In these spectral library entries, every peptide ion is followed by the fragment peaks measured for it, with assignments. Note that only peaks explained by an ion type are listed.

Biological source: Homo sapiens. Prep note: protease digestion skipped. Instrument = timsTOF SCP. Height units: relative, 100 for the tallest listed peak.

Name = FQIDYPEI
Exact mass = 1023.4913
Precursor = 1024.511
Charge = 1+
ProductMz  norm. int.  annotation
764.373  5  b6
667.310  68  b5
650.290  20  b5-NH3
649.306  3  b5-H2O
639.317  81  a5
636.289  13  y5
618.276  13  y5-H2O
521.261  75  y4
505.192  6  internal DYPE
504.248  94  b4
489.238  9  internal IDYP
392.185  11  internal IDY
390.168  3  internal YPE
389.218  11  b3
358.201  100  y3
340.190  14  y3-H2O
279.103  10  internal DY
276.138  33  b2
261.140  5  y2
227.105  5  internal PE
END
Confidence in the match: 99%